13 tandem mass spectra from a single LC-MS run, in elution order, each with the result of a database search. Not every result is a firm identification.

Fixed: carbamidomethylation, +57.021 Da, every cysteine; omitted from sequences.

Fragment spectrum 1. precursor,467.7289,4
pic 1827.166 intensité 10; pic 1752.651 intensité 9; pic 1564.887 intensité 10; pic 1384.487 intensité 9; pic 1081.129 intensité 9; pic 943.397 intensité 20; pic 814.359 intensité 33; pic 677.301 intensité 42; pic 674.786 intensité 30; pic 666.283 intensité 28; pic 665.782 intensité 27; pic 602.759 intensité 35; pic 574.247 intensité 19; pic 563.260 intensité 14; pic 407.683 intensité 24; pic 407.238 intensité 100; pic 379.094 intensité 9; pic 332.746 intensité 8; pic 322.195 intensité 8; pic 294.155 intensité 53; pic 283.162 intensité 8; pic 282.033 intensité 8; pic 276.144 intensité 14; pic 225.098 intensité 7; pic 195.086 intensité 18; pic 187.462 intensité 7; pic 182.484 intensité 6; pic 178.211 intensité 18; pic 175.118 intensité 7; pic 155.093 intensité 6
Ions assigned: 175.118 = y1 | 195.086 = b2 | 276.144 = b3-H2O | 294.155 = b3 | 407.238 = b4 | 407.683 = y6²⁺ | 563.260 = y4 | 574.247 = y9²⁺ | 602.759 = y10²⁺ | 665.782 = y12-H2O²⁺ | 666.283 = y12-H2O²⁺ M+1 | 674.786 = y12²⁺ | 677.301 = y5 | 814.359 = y6 | 943.397 = y7
Possible sequences: {"HGVILGSGGFEHNEQMR": "99%"}
Modified residues: none
Chemical formula: C79H122N26O25S
Share of listed intensity explained: 78%
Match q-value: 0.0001
Source protein: 3-oxosteroid 1-dehydrogenase (ksdD, A0R4S9)
Organism: Mycolicibacterium smegmatis

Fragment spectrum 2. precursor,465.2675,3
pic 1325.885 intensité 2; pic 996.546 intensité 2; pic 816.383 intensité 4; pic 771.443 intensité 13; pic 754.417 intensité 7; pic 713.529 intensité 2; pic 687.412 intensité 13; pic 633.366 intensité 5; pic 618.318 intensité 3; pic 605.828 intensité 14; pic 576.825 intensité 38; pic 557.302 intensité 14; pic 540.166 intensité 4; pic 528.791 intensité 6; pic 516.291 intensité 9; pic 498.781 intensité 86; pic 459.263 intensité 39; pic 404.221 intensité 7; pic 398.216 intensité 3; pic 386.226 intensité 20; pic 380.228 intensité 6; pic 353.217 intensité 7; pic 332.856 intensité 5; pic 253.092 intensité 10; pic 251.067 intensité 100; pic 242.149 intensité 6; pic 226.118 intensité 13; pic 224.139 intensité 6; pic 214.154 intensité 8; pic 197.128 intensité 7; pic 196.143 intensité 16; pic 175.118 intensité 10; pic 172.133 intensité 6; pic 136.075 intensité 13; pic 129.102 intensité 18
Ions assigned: 175.118 = y1 | 197.128 = internal-VP | 214.154 = a2 | 224.139 = b2-H2O | 226.118 = internal-PQ | 242.149 = b2 | 380.228 = b4-H2O | 386.226 = y6²⁺ | 459.263 = precursor-H2O³⁺ | 498.781 = y8²⁺ | 576.825 = y10²⁺ | 633.366 = y11²⁺ | 754.417 = y6-NH3 | 771.443 = y6 | 996.546 = y8
Possible sequences: {"QLGVPQPETLRR": "90%"}
Modified residues: none
Chemical formula: C60H104N20O18
Share of listed intensity explained: 51%
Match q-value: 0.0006
Source protein: 3-oxoacyl-acyl-carrier protein reductase FabG4 (fabG4, I7G1P3)
Organism: Mycolicibacterium smegmatis

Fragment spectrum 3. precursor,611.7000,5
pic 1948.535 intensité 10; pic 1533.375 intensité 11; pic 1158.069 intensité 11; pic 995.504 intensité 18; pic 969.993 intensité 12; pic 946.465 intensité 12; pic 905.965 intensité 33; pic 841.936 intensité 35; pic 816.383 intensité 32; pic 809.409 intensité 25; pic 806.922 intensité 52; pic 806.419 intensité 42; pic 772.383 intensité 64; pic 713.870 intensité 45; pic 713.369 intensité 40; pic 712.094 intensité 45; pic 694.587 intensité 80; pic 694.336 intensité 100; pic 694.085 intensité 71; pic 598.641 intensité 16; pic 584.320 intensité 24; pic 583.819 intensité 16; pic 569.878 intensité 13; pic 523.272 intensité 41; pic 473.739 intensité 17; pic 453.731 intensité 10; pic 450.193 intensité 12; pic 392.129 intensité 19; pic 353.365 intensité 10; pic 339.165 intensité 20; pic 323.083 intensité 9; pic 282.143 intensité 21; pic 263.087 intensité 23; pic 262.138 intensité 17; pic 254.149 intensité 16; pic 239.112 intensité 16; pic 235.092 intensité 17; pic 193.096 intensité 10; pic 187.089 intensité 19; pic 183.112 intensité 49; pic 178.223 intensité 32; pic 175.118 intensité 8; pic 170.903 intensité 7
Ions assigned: 175.118 = y1 | 183.112 = a2 | 193.096 = b2-H2O | 254.149 = a3 | 282.143 = b3 | 339.165 = b4 | 473.739 = y8²⁺ | 523.272 = y9²⁺ | 772.383 = y21³⁺ | 809.409 = y7 | 946.465 = y8 | 1158.069 = y21²⁺
Possible sequences: {"(pyro)-QVAGYTHPTSGTIKFEGHDVHAEYASLR": "90%"}
Modified residues: cyclisation to pyroglutamate on the N-terminus
Chemical formula: C136H200N38O43
Share of listed intensity explained: 25%
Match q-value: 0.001

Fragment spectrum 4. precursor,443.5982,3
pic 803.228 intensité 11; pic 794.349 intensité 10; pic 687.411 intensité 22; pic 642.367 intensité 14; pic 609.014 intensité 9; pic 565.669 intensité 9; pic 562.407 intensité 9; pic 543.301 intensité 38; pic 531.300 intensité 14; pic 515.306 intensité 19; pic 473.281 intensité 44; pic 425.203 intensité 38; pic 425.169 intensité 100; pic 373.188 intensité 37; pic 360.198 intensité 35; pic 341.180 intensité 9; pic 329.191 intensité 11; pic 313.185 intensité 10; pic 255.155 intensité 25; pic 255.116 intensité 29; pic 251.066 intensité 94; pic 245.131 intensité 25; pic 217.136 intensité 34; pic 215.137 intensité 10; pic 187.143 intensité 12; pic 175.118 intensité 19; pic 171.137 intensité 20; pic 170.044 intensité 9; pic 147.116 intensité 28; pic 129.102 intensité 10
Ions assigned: 175.118 = y1 | 360.198 = y3 | 473.281 = y4 | 515.306 = a5 | 543.301 = b5 | 642.367 = b6 | 687.411 = y6
Possible sequences: {"ARAPFVTLLANR": "90%"}
Modified residues: none
Chemical formula: C60H101N19O15
Share of listed intensity explained: 25%
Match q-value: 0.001
Source protein: Lipid droplet-associated protein (MSMEG_5225, A0R2T3)
Organism: Mycolicibacterium smegmatis

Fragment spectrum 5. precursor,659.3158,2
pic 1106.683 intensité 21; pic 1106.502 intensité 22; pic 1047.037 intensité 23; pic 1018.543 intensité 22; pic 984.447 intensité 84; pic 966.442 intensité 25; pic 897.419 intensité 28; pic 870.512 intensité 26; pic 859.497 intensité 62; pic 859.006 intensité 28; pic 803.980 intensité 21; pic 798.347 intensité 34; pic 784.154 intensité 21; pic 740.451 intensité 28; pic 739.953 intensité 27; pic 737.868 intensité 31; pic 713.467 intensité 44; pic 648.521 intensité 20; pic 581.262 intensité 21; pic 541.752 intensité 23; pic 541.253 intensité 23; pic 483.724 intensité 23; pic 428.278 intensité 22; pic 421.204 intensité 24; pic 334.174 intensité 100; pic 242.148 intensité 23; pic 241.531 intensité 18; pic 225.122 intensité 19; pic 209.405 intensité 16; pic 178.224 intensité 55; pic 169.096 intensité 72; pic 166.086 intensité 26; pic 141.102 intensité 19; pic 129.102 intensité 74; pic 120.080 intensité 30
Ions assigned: 120.080 = immonium F | 166.086 = y1 | 334.174 = y3 | 421.204 = y4 | 483.724 = b9-H2O²⁺ | 541.253 = b10²⁺ | 541.752 = b10²⁺ M+1 | 798.347 = b7 | 897.419 = b8 | 966.442 = b9-H2O | 984.447 = b9
Possible sequences: {"ERWPGGDVSPAF": "90%"}
Modified residues: none
Chemical formula: C60H84N16O18
Share of listed intensity explained: 36%
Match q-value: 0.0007
Source protein: Lipoprotein (MSMEG_3058, A0QWT6)
Organism: Mycolicibacterium smegmatis

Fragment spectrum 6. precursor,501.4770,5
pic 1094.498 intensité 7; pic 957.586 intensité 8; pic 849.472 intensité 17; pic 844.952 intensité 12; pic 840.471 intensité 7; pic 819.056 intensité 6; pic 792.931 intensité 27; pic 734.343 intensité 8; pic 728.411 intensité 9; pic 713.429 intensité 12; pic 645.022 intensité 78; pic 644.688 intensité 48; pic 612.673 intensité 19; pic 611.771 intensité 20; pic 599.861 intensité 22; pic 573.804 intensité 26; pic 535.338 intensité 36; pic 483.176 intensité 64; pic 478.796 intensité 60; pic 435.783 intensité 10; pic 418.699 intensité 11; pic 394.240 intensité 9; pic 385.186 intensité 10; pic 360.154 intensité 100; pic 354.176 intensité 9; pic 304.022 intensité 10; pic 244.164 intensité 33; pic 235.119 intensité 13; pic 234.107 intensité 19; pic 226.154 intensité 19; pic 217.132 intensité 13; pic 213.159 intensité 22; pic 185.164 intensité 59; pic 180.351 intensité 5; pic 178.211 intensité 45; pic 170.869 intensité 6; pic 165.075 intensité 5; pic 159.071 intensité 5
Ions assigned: 185.164 = a2 | 213.159 = b2 | 226.154 = y2-H2O | 244.164 = y2 | 360.154 = internal-PFD | 478.796 = y8²⁺ | 535.338 = y9²⁺ | 599.861 = y10²⁺ | 644.688 = y17³⁺ | 645.022 = y17³⁺ M+1 | 728.411 = y13²⁺ | 792.931 = y14²⁺ | 840.471 = y15-H2O²⁺ | 849.472 = y15²⁺
Possible sequences: {"LVPFDPHLEEGAEISLDRLKPK": "90%"}
Modified residues: none
Chemical formula: C114H183N29O34
Share of listed intensity explained: 60%
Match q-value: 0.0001
Source protein: ATPases involved in chromosome partitioning (MSMEI_0949, I7G4I1)
Organism: Mycolicibacterium smegmatis

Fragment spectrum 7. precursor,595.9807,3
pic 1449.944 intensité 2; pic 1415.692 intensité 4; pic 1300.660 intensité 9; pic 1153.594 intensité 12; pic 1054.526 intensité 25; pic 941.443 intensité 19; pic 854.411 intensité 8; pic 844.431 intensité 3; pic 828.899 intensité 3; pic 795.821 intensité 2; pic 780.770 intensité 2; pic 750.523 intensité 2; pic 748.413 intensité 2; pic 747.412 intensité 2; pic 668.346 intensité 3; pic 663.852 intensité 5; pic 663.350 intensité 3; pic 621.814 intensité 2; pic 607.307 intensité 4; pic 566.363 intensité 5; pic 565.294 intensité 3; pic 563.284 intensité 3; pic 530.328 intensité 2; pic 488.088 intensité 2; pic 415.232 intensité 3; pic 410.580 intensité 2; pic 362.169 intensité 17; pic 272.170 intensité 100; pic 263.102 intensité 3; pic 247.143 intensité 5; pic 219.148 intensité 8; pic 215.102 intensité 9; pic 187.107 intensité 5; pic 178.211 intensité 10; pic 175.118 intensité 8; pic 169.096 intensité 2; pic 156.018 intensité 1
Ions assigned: 175.118 = y1 | 187.107 = a2 | 215.102 = b2 | 219.148 = internal-FV-CO | 247.143 = internal-FV | 263.102 = internal-DF | 272.170 = y2 | 362.169 = b3 | 663.350 = y11²⁺ | 663.852 = y11²⁺ M+1
Possible sequences: {"VDFVLSGEIPWRDPR": "90%"}
Modified residues: none
Chemical formula: C82H124N22O23
Share of listed intensity explained: 54%
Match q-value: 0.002
Source protein: P49 protein (MSMEG_2377, A0QUY1)
Organism: Mycolicibacterium smegmatis

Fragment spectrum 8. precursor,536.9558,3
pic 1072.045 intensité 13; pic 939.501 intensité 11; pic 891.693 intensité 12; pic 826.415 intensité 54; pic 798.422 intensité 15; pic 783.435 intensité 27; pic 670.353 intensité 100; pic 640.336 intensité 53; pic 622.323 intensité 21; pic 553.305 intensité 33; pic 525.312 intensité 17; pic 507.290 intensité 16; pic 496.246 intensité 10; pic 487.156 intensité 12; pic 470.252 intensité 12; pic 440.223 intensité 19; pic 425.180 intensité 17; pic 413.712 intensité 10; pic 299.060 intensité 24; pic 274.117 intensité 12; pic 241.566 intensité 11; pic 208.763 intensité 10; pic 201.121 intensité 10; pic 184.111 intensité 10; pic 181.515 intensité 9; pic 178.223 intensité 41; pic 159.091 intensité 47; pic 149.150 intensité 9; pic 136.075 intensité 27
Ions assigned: 136.075 = immonium Y | 159.091 = immonium W | 201.121 = internal-LS | 274.117 = internal-SW | 413.712 = b7²⁺ | 425.180 = internal-YNF | 440.223 = b4 | 470.252 = b8²⁺ | 507.290 = y4 | 525.312 = a5 | 553.305 = b5 | 622.323 = b6-H2O | 640.336 = b6 | 670.353 = y5 | 783.435 = y6 | 798.422 = a7 | 826.415 = b7 | 939.501 = b8
Possible sequences: {"RPEGLSWLYNFVK": "99%"}
Modified residues: none
Chemical formula: C77H113N19O19
Share of listed intensity explained: 76%
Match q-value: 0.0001
Source protein: Acyltransferase plsB1 (MSMEI_4586, I7FQL6)
Organism: Mycolicibacterium smegmatis

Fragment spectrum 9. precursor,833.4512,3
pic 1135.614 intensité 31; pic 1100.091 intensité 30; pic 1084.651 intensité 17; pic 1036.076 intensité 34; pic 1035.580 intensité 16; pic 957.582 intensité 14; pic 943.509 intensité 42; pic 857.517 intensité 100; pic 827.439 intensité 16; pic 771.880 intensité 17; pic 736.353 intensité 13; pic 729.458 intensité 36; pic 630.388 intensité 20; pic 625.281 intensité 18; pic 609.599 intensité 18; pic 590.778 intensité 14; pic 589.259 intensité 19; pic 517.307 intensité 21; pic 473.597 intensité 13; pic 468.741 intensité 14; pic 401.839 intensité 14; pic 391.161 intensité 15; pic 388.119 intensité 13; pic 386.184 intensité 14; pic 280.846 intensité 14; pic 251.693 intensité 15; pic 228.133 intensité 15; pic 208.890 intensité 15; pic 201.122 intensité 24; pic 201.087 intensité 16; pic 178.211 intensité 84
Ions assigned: 201.087 = internal-AE | 201.122 = a2 | 228.133 = internal-GAV | 517.307 = y4 | 589.259 = internal-PQSFE | 630.388 = y5 | 729.458 = y6 | 736.353 = b14²⁺ | 771.880 = b15²⁺ | 827.439 = precursor-H2O³⁺ | 857.517 = y8 | 943.509 = y18²⁺ | 1035.580 = y20²⁺ | 1036.076 = y20²⁺ M+1 | 1084.651 = y11 | 1100.091 = y21²⁺ | 1135.614 = y22²⁺
Possible sequences: {"EVAEALGRPQSFEGAVGAVLTQLR": "90%"}
Modified residues: none
Chemical formula: C109H180N32O35
Share of listed intensity explained: 63%
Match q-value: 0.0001
Source protein: Carboxypeptidase DacB (dacB, A0R596)
Organism: Mycolicibacterium smegmatis

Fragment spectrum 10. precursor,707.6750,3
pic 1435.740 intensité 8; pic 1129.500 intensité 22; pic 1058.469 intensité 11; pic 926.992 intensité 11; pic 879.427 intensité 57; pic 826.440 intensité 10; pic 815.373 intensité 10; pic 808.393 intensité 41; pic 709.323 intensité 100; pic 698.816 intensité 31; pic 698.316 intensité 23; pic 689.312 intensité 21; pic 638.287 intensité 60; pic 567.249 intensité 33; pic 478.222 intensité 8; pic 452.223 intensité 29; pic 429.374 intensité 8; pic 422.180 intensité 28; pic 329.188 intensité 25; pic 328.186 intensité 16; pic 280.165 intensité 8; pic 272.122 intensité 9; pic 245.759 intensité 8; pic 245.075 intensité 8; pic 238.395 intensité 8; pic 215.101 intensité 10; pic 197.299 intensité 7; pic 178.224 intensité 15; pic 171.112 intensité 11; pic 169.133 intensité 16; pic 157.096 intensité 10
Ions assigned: 157.096 = b2 | 171.112 = internal-AV | 215.101 = internal-VD | 245.075 = internal-DE | 272.122 = b3 | 328.186 = internal-DVL | 452.223 = y3 | 567.249 = y4 | 638.287 = y5 | 709.323 = y6 | 808.393 = y7 | 815.373 = b8 | 879.427 = y8 | 1058.469 = b10 | 1129.500 = b11
Possible sequences: {"GVDESDVLQDAIAVAADYNR": "99%"}
Modified residues: none
Chemical formula: C89H141N25O35
Share of listed intensity explained: 64%
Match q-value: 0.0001

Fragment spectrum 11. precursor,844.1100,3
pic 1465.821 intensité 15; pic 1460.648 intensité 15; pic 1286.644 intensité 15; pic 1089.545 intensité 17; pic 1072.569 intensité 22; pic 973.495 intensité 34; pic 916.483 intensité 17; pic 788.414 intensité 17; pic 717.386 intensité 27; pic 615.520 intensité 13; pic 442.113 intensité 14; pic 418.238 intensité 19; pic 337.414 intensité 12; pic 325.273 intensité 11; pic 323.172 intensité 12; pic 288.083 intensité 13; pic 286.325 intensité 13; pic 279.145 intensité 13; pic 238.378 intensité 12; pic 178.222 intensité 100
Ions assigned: 418.238 = y4 | 717.386 = y7 | 788.414 = y8 | 916.483 = y10 | 973.495 = y11 | 1072.569 = y12 | 1089.545 = b10
Possible sequences: {"LASDEFDVLVVGGGVVGAGAALDAATR": "90%"}
Modified residues: none
Chemical formula: C110H180N30O38
Share of listed intensity explained: 37%
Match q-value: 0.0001

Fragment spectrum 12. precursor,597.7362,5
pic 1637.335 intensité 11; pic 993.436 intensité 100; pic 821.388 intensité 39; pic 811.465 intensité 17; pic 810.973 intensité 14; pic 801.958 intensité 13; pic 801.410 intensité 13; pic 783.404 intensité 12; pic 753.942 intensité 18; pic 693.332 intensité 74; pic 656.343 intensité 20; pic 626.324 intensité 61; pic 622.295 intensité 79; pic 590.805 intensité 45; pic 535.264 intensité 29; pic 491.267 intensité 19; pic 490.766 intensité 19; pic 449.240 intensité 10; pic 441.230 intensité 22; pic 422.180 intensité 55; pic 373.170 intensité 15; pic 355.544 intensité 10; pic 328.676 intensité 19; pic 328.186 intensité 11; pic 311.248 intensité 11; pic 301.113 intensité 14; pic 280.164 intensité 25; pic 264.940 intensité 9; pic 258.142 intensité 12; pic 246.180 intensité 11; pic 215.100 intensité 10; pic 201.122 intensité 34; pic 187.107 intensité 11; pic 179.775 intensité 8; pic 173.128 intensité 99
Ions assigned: 246.180 = y2 | 328.676 = b5²⁺ | 441.230 = b7²⁺ | 490.766 = b8²⁺ | 491.267 = b8²⁺ M+1 | 590.805 = b10²⁺ | 626.324 = b11²⁺ | 656.343 = b5 | 753.942 = y14²⁺ | 783.404 = b14²⁺ | 801.958 = y15-H2O²⁺ | 810.973 = y15²⁺
Possible sequences: {"RRLDDPQVAEALNSLLDHADLLAVLVK": "90%"}
Modified residues: none
Chemical formula: C131H222N38O41
Share of listed intensity explained: 28%
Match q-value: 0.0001

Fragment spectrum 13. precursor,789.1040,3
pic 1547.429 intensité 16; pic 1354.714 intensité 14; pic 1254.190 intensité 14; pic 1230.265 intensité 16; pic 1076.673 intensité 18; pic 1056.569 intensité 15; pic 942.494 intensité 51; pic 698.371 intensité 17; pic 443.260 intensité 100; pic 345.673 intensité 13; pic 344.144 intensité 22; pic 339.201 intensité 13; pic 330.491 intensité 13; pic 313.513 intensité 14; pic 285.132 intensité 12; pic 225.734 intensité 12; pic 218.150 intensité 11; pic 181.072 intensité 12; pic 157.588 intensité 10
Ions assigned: 218.150 = y2 | 339.201 = internal-LPQ | 344.144 = internal-VDE | 443.260 = y4 | 698.371 = b7 | 942.494 = y9
Possible sequences: {"AAVDEVLLVLDATIGQNSLPQAK": "60%"}

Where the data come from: Taxon: Mycolicibacterium smegmatis. FLAG pull-downs were used to find interaction partners of the essential transcription factor CarD and of ApeB in Mycobacterium smegmatis. Eluates from CarD-FLAG, ApeB-FLAG and untagged wild-type strains were analysed at exponential and stationary growth phase, one run each. Conditions of this sample: material: cells; genotype: ApeB-FLAG; treatment: anhydrotetracycline induction; dose: 10 ng/mL anhydrotetracycline; time: stationary phase (24 h); medium: Middlebrook 7H9 with 0.2% glycerol and 0.05% Tween 80; extract: anti-FLAG immunoprecipitation eluate. Enzyme used for proteolysis: trypsin. Peptides were fragmented with HCD and the spectra were recorded on Orbitrap Fusion Lumos.